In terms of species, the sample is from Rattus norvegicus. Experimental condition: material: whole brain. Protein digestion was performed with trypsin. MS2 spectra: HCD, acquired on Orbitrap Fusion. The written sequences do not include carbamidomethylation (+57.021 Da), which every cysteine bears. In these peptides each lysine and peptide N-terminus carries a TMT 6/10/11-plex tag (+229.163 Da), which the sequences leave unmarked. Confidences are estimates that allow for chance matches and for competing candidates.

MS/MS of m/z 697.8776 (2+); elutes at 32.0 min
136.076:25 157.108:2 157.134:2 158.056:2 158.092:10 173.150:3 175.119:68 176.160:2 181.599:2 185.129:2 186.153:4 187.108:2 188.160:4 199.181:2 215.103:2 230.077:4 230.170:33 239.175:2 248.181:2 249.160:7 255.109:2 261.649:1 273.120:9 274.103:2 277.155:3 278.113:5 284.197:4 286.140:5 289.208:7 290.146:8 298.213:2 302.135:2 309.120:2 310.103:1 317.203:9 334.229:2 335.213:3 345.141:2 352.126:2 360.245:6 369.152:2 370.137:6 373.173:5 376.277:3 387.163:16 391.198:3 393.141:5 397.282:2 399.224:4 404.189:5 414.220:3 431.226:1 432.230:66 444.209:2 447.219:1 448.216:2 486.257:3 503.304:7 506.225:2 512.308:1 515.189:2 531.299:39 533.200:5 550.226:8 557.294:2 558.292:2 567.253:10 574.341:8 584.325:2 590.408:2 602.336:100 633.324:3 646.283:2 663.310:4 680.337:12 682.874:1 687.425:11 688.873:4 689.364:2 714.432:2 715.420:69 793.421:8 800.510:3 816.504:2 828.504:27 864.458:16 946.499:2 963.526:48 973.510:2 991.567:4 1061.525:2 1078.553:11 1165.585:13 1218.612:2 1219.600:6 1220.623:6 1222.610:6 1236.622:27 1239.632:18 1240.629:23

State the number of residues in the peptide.
Number of residues: 10.

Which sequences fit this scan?
SDVAILYNDR
Confidence: 0.99

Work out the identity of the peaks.
b4 at 602.34, b5 at 715.42, y1 at 175.12, b2 at 432.23, y8 at 963.53, b3 at 531.30, intact tag at 230.17, b6 at 828.50, immonium Y at 136.08, y3-NH3 at 387.16, y7 at 864.46, y5 at 680.34, y9 at 1078.55, a5 at 687.43, y4 at 567.25, y1-NH3 at 158.09, b1 at 317.20, y2-NH3 at 273.12, a4 at 574.34, y6 at 793.42, y4-NH3 at 550.23, y2 at 290.15, a3 at 503.30, internal LY-CO at 249.16, a1 at 289.21, internal YND at 393.14, y3 at 404.19, internal DVA at 286.14, internal YN at 278.11, b7 at 991.57, y5-NH3 at 663.31, precursor-H2O^2 at 688.87, internal DVAI at 399.22, internal VAI at 284.20, internal ND at 230.08, internal LY at 277.16, internal LYN at 391.20, a6 at 800.51, b2-H2O at 414.22, internal LYND at 506.23, internal AIL at 298.21, precursor-NH3^2 at 689.36, b4-H2O at 584.33, y1-H2O at 157.11, internal DV-CO at 187.11, internal AI-CO at 157.13, y8-NH3 at 946.50, y9-NH3 at 1061.53, internal VAIL at 397.28, internal AI at 185.13, internal DV at 215.10

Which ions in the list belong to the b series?
b1, b2, b3, b4, b5, b6 and b7.

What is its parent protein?
Phosphodiesterase (Pde1a, A0A8I5Y792), residues 299 to 308.

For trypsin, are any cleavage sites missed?
No.

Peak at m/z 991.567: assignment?
Identity of m/z 991.567: b7 - the first 7 residues (SDVAILY), charge 1+.